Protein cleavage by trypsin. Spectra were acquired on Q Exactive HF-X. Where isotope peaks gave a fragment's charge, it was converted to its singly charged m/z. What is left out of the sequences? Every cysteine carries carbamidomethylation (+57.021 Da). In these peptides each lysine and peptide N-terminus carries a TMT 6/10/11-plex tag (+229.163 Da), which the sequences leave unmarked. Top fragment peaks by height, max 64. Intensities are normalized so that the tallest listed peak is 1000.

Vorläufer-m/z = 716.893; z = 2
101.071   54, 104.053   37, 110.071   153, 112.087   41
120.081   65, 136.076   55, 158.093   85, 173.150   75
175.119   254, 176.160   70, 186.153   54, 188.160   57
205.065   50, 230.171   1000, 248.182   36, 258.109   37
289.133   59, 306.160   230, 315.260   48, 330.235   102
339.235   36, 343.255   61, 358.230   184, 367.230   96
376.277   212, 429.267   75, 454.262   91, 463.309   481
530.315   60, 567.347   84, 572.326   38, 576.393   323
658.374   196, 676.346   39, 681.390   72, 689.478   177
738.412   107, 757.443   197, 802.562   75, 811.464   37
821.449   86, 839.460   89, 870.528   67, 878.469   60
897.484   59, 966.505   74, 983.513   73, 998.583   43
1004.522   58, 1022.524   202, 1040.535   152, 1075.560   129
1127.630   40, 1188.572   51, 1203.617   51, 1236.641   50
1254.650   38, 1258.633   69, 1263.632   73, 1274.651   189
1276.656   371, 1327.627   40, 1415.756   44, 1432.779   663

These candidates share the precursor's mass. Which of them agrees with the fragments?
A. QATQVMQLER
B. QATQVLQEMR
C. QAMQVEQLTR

Chosen: B (QATQVLQEMR).

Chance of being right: 0.99
Fragment ions: 230.171 -> cleaved tag; 1432.779 -> precursor; 175.119 -> y1; 306.160 -> y2; 757.443 -> b5; 658.374 -> b4; 358.230 -> b1; 1075.560 -> y9; 330.235 -> a1; 158.093 -> y1-NH3; 429.267 -> b2; 870.528 -> b6; 530.315 -> b3; 289.133 -> y2-NH3; 1004.522 -> y8; 101.071 -> immonium Q; 998.583 -> b7; 112.087 -> immonium R-NH3; 1127.630 -> b8; 676.346 -> y5; 104.053 -> immonium M